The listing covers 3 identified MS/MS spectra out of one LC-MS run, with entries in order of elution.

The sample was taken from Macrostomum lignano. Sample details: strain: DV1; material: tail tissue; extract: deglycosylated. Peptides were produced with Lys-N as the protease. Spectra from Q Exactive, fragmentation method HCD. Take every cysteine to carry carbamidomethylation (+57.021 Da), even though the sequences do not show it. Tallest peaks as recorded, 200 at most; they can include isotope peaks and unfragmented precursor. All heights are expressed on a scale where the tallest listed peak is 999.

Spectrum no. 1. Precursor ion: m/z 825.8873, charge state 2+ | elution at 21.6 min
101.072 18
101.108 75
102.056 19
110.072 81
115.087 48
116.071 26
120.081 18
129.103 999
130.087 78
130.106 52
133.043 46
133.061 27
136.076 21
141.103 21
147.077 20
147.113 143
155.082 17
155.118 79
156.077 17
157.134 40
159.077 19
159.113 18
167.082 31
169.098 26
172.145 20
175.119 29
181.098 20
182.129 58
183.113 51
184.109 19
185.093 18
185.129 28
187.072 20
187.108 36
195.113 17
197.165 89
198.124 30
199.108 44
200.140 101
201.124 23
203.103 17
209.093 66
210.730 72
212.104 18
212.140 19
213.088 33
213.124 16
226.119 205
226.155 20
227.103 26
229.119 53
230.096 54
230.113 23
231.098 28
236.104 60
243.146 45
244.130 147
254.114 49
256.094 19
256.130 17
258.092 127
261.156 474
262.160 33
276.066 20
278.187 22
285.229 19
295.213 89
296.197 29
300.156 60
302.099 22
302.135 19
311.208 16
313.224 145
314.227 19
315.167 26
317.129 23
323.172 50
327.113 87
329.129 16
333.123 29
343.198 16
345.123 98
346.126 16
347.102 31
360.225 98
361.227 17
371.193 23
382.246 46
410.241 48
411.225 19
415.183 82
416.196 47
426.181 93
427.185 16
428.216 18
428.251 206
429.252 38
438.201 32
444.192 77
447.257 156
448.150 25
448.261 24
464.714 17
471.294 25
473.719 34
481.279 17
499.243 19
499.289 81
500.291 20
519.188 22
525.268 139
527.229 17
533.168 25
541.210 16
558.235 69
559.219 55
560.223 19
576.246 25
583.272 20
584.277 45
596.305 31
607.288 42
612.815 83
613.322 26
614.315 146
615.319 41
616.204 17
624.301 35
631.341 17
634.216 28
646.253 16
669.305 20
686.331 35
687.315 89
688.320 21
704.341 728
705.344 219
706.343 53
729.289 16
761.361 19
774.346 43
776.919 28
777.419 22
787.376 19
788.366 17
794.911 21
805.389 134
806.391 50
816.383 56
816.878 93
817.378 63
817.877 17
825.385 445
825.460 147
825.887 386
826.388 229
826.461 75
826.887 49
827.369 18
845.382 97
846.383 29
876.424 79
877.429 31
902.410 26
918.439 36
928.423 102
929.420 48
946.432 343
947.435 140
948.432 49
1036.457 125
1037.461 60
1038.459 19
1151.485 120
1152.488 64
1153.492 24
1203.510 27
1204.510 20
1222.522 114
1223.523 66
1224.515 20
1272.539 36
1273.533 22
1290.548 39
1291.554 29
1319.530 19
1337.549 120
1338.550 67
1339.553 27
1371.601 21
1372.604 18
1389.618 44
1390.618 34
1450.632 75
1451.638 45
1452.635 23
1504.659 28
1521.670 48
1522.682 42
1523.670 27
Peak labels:
| m/z | ion |
|---|---|
| 147.11 | y1 |
| 261.16 | y2 |
| 360.23 | y3 |
| 447.26 | y4 |
| 607.29 | y5 |
| 704.34 | y6 |
| 805.39 | y7 |
| 876.42 | y8 |
| 1036.46 | y9 |
| 1151.49 | y10 |
| 576.25 | y10^2+ |
| 1222.52 | y11 |
| 1337.55 | y12 |
| 1450.63 | y13 |
| 1521.67 | y14 |
| 200.14 | b2 |
| 313.22 | b3 |
| 428.25 | b4 |
| 499.29 | b5 |
| 614.32 | b6 |
| 774.35 | b7 |
| 845.38 | b8 |
| 946.43 | b9 |
| 473.72 | b9^2+ |
| 1203.51 | b11 |
| 1290.55 | b12 |
| 1389.62 | b13 |
| 129.10 | y1-18 |
| 130.09 | y1-17 |
| 243.15 | y2-18 |
| 244.13 | y2-17 |
| 343.20 | y3-17 |
| 686.33 | y6-18 |
| 687.32 | y6-17 |
| 787.38 | y7-18 |
| 788.37 | y7-17 |
| 1319.53 | y12-18 |
| 182.13 | b2-18 |
| 183.11 | b2-17 |
| 295.21 | b3-18 |
| 296.20 | b3-17 |
| 410.24 | b4-18 |
| 411.23 | b4-17 |
| 481.28 | b5-18 |
| 596.31 | b6-18 |
| 928.42 | b9-18 |
| 464.71 | b9-18^2+ |
| 1272.54 | b12-18 |
| 1371.60 | b13-18 |
| 101.11 | a1 |
| 172.15 | a2 |
| 285.23 | a3 |
| 471.29 | a5 |
| 918.44 | a9 |
| 816.38 | p-18^2+ |
| 816.88 | p-17^2+ |
| 825.39 | p^2+ |
| 157.13 | internal AL-28 |
| 159.08 | internal DA-28 |
| 159.11 | internal SV-28 |
| 169.10 | internal SV-18 |
| 181.10 | internal TP-18 |
| 185.13 | internal AL |
| 187.07 | internal DA |
| 187.11 | internal SV |
| 199.11 | internal TP |
| 201.12 | internal LD-28 |
| 229.12 | internal LD |
| 230.10 | internal PC-28 |
| 258.09 | internal PC |
| 276.07 | internal DC |
| 300.16 | internal ALD |
| 302.10 | internal DAD |
| 327.11 | internal PCS-18 |
| 333.12 | internal CAT |
| 345.12 | internal PCS |
| 347.10 | internal ADC |
| 371.19 | internal ALDA |
| 415.18 | internal LDAD |
| 444.19 | internal PCSV |
| 448.15 | internal DCAT |
| 558.24 | internal PCSVN |
| 133.04 | immonium C(cam) |
| 130.11 | y1-18 isotope |
| 262.16 | y2 isotope |
| 314.23 | b3 isotope |
| 346.13 | internal PCS isotope |
| 361.23 | y3 isotope |
| 429.25 | b4 isotope |
| 448.26 | y4 isotope |
| 500.29 | b5 isotope |
| 615.32 | b6 isotope |
| 688.32 | y6-17 isotope |
| 705.34 | y6 isotope |
| 706.34 | y6 2nd isotope |
| 806.39 | y7 isotope |
| 817.38 | p-17^2+ isotope |
| 817.88 | p-17^2+ 2nd isotope |
| 825.89 | p^2+ isotope |
| 826.39 | p^2+ 2nd isotope |
| 826.89 | p^2+ 3rd isotope |
| 846.38 | b8 isotope |
| 877.43 | y8 isotope |
| 929.42 | b9-18 isotope |
| 947.44 | b9 isotope |
| 948.43 | b9 2nd isotope |
| 1037.46 | y9 isotope |
| 1038.46 | y9 2nd isotope |
| 1152.49 | y10 isotope |
| 1153.49 | y10 2nd isotope |
| 1204.51 | b11 isotope |
| 1223.52 | y11 isotope |
| 1273.53 | b12-18 isotope |
| 1291.55 | b12 isotope |
| 1338.55 | y12 isotope |
| 1339.55 | y12 2nd isotope |
| 1372.60 | b13-18 isotope |
| 1390.62 | b13 isotope |
| 1451.64 | y13 isotope |
| 1452.64 | y13 2nd isotope |
| 1522.68 | y14 isotope |
Suggested sequence: KALDADCATPCSVNK picked at isotope +1
Posterior probability: 0.99
Other possibilities: none found

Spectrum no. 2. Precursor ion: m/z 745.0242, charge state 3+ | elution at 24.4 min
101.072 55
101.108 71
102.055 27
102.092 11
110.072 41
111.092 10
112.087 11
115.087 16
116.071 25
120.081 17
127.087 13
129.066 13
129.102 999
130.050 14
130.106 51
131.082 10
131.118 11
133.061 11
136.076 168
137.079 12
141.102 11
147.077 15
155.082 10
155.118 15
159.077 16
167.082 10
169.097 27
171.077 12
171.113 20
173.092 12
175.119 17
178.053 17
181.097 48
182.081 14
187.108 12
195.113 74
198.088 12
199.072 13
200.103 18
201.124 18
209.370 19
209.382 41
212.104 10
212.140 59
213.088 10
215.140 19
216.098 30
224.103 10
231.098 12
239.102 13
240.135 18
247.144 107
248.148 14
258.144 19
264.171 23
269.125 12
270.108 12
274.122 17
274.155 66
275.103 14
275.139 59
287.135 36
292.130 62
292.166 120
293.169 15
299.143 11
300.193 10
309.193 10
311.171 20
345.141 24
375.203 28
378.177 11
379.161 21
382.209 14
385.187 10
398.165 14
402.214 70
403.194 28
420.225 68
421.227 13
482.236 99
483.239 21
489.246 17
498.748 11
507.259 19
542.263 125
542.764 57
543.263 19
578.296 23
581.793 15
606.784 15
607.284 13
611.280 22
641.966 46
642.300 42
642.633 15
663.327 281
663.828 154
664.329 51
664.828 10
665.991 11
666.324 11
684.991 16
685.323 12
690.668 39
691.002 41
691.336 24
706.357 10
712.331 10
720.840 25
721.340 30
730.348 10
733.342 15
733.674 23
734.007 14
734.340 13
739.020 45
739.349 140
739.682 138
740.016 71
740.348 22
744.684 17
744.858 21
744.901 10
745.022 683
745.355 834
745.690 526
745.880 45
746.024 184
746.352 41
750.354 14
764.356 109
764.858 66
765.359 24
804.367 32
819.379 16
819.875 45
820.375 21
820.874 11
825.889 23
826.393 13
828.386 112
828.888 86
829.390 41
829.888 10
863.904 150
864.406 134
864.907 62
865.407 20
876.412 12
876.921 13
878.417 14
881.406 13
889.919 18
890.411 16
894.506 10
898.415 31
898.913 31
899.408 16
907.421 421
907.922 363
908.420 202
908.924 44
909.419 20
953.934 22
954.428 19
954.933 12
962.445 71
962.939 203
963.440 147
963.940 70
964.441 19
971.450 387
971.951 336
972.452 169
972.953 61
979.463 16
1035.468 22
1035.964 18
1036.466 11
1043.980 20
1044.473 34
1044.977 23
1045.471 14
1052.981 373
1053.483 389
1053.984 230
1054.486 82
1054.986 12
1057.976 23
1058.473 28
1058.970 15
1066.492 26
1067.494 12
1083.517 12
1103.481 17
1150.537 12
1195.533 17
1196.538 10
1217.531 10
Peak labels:
| m/z | ion |
|---|---|
| 182.08 | y1 |
| 239.10 | y2 |
| 482.24 | y4 |
| 611.28 | y5 |
| 498.75 | y8^2+ |
| 1083.52 | y9 |
| 542.26 | y9^2+ |
| 606.78 | y10^2+ |
| 663.33 | y11^2+ |
| 720.84 | y12^2+ |
| 764.36 | y13^2+ |
| 828.39 | y14^2+ |
| 863.90 | y15^2+ |
| 907.42 | y16^2+ |
| 971.45 | y17^2+ |
| 1052.98 | y18^2+ |
| 292.17 | b2 |
| 420.23 | b3 |
| 507.26 | b4 |
| 578.30 | b5 |
| 706.36 | b6 |
| 1150.54 | b10 |
| 876.41 | b15^2+ |
| 378.18 | y3-17 |
| 750.35 | y6-17 |
| 878.42 | y7-17 |
| 979.46 | y8-17 |
| 1066.49 | y9-17 |
| 1195.53 | y10-17 |
| 712.33 | y12-17^2+ |
| 819.38 | y14-18^2+ |
| 819.88 | y14-17^2+ |
| 898.42 | y16-18^2+ |
| 962.45 | y17-18^2+ |
| 962.94 | y17-17^2+ |
| 1043.98 | y18-18^2+ |
| 1044.47 | y18-17^2+ |
| 274.16 | b2-18 |
| 275.14 | b2-17 |
| 402.21 | b3-18 |
| 403.19 | b3-17 |
| 489.25 | b4-18 |
| 101.11 | a1 |
| 264.17 | a2 |
| 739.02 | p-18^3+ |
| 739.35 | p-17^3+ |
| 745.02 | p^3+ |
| 131.08 | internal SA-28 |
| 159.08 | internal SA |
| 198.09 | internal QS-18 |
| 200.10 | internal AQ |
| 216.10 | internal QS |
| 269.13 | internal QSA-18 |
| 287.14 | internal QSA |
| 292.13 | internal YQ |
| 379.16 | internal YQS |
| 101.07 | immonium Q |
| 102.06 | immonium E |
| 112.09 | immonium R-17 |
| 136.08 | immonium Y |
| 137.08 | immonium Y isotope |
| 293.17 | b2 isotope |
| 421.23 | b3 isotope |
| 483.24 | y4 isotope |
| 542.76 | y9^2+ isotope |
| 543.26 | y9^2+ 2nd isotope |
| 607.28 | y10^2+ isotope |
| 663.83 | y11^2+ isotope |
| 664.33 | y11^2+ 2nd isotope |
| 664.83 | y11^2+ 3rd isotope |
| 721.34 | y12^2+ isotope |
| 739.68 | p-17^3+ isotope |
| 740.02 | p-17^3+ 2nd isotope |
| 740.35 | p-17^3+ 3rd isotope |
| 745.36 | p^3+ isotope |
| 745.69 | p^3+ 2nd isotope |
| 746.02 | p^3+ 3rd isotope |
| 764.86 | y13^2+ isotope |
| 765.36 | y13^2+ 2nd isotope |
| 820.38 | y14-17^2+ isotope |
| 820.87 | y14-17^2+ 2nd isotope |
| 828.89 | y14^2+ isotope |
| 829.39 | y14^2+ 2nd isotope |
| 829.89 | y14^2+ 3rd isotope |
| 864.41 | y15^2+ isotope |
| 864.91 | y15^2+ 2nd isotope |
| 865.41 | y15^2+ 3rd isotope |
| 876.92 | b15^2+ isotope |
| 898.91 | y16-18^2+ isotope |
| 899.41 | y16-18^2+ 2nd isotope |
| 907.92 | y16^2+ isotope |
| 908.42 | y16^2+ 2nd isotope |
| 908.92 | y16^2+ 3rd isotope |
| 963.44 | y17-17^2+ isotope |
| 963.94 | y17-17^2+ 2nd isotope |
| 964.44 | y17-17^2+ 3rd isotope |
| 971.95 | y17^2+ isotope |
| 972.45 | y17^2+ 2nd isotope |
| 972.95 | y17^2+ 3rd isotope |
| 1044.98 | y18-17^2+ isotope |
| 1045.47 | y18-17^2+ 2nd isotope |
| 1053.48 | y18^2+ isotope |
| 1053.98 | y18^2+ 2nd isotope |
| 1054.49 | y18^2+ 3rd isotope |
| 1067.49 | y9-17 isotope |
| 1196.54 | y10-17 isotope |
Suggested sequence: KYQSAQSDLESTQRESRGY
Posterior probability: 0.99
Other possibilities: none found

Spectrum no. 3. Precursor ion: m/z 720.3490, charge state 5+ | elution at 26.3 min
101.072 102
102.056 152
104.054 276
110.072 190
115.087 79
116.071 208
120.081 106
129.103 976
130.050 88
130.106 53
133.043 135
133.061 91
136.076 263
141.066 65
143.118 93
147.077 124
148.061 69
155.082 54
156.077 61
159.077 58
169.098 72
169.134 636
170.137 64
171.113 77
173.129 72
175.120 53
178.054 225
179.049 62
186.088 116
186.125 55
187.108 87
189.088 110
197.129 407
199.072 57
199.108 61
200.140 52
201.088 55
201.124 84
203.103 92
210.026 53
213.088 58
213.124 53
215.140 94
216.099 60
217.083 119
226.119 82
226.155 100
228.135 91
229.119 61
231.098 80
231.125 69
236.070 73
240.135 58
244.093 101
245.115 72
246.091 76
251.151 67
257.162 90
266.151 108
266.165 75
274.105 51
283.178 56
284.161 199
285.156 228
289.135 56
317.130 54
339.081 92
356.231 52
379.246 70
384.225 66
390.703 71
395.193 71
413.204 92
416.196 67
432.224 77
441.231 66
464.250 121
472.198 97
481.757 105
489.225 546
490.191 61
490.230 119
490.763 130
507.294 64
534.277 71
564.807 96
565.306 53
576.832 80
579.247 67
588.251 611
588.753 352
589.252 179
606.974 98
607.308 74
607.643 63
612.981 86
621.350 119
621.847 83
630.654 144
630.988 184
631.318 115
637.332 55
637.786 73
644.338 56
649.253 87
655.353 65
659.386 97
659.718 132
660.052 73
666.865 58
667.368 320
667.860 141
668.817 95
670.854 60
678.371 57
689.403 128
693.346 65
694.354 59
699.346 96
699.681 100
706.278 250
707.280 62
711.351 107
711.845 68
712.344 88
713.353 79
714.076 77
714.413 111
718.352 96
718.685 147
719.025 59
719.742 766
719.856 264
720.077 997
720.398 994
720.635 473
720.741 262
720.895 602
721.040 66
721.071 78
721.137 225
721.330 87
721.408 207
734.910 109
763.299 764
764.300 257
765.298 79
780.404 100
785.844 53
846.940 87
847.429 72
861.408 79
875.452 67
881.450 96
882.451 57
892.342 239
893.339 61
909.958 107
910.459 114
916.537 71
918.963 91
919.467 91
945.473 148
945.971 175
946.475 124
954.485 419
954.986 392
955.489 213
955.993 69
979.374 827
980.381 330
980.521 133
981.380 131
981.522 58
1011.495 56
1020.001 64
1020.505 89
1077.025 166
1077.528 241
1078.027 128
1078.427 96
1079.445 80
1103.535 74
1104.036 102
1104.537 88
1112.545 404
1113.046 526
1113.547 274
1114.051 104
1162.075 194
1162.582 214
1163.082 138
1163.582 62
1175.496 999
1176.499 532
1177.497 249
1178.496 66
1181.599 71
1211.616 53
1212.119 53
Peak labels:
| m/z | ion |
|---|---|
| 236.07 | y2 |
| 489.23 | y4 |
| 245.12 | y4^2+ |
| 649.25 | y5 |
| 706.28 | y6 |
| 763.30 | y7 |
| 892.34 | y8 |
| 979.37 | y9 |
| 490.19 | y9^2+ |
| 1175.50 | y11 |
| 588.25 | y11^2+ |
| 637.79 | y12^2+ |
| 266.17 | b2 |
| 379.25 | b3 |
| 780.40 | b7 |
| 390.70 | b7^2+ |
| 881.45 | b8 |
| 441.23 | b8^2+ |
| 980.52 | b9 |
| 490.76 | b9^2+ |
| 534.28 | b10^2+ |
| 1181.60 | b11 |
| 655.35 | b12^2+ |
| 846.94 | b16^2+ |
| 875.45 | b17^2+ |
| 918.96 | b18^2+ |
| 612.98 | b18^3+ |
| 954.49 | b19^2+ |
| 1020.00 | b20^2+ |
| 699.35 | b21^3+ |
| 1077.03 | b22^2+ |
| 718.35 | b22^3+ |
| 1112.55 | b23^2+ |
| 1162.08 | b24^2+ |
| 1211.62 | b25^2+ |
| 945.47 | b29^3+ |
| 472.20 | y4-17 |
| 579.25 | y11-18^2+ |
| 432.22 | b8-18^2+ |
| 481.76 | b9-18^2+ |
| 909.96 | b18-18^2+ |
| 1011.50 | b20-17^2+ |
| 1103.54 | b23-18^2+ |
| 141.07 | internal TG-18 |
| 143.12 | internal LG-28 |
| 159.08 | internal TG |
| 169.10 | internal VS-18 |
| 169.13 | internal VP-28 |
| 171.11 | internal LG |
| 173.13 | internal TV-28 |
| 186.09 | internal GQ |
| 187.11 | internal VS |
| 189.09 | internal SE-28 |
| 197.13 | internal VP |
| 199.07 | internal SE-18 |
| 199.11 | internal PT |
| 201.12 | internal TV |
| 203.10 | internal TE-28 |
| 213.09 | internal TE-18 |
| 216.10 | internal NT |
| 217.08 | internal SE |
| 226.16 | internal KP |
| 228.14 | internal GAV |
| 231.10 | internal TE |
| 244.09 | internal EGG |
| 246.09 | internal MGG |
| 251.15 | internal HL |
| 266.15 | internal PVS-18 |
| 274.11 | internal SEG |
| 284.16 | internal PVS |
| 285.16 | internal LGN |
| 317.13 | internal AMGG |
| 384.23 | internal KPTG |
| 413.20 | internal PVSE |
| 101.07 | immonium Q |
| 102.06 | immonium E |
| 104.05 | immonium M |
| 110.07 | immonium H |
| 133.04 | immonium C(cam) |
| 170.14 | internal VP-28 isotope |
| 490.23 | y4 isotope |
| 588.75 | y11^2+ isotope |
| 589.25 | y11^2+ 2nd isotope |
| 699.68 | b21^3+ isotope |
| 707.28 | y6 isotope |
| 718.69 | b22^3+ isotope |
| 719.03 | b22^3+ 2nd isotope |
| 764.30 | y7 isotope |
| 765.30 | y7 2nd isotope |
| 882.45 | b8 isotope |
| 893.34 | y8 isotope |
| 910.46 | b18-18^2+ isotope |
| 919.47 | b18^2+ isotope |
| 954.99 | b19^2+ isotope |
| 955.49 | b19^2+ 2nd isotope |
| 955.99 | b19^2+ 3rd isotope |
| 980.38 | y9 isotope |
| 981.38 | y9 2nd isotope |
| 981.52 | b9 isotope |
| 1020.51 | b20^2+ isotope |
| 1077.53 | b22^2+ isotope |
| 1078.03 | b22^2+ 2nd isotope |
| 1104.04 | b23-18^2+ isotope |
| 1104.54 | b23-18^2+ 2nd isotope |
| 1113.05 | b23^2+ isotope |
| 1113.55 | b23^2+ 2nd isotope |
| 1114.05 | b23^2+ 3rd isotope |
| 1162.58 | b24^2+ isotope |
| 1163.08 | b24^2+ 2nd isotope |
| 1163.58 | b24^2+ 3rd isotope |
| 1176.50 | y11 isotope |
| 1177.50 | y11 2nd isotope |
| 1178.50 | y11 3rd isotope |
| 1212.12 | b25^2+ isotope |
Suggested sequence: KHLGNTETVSNKPTGQGSAMGGAVVPVSEGGCPRCG picked at isotope +1
Posterior probability: 0.99
Other possibilities: none found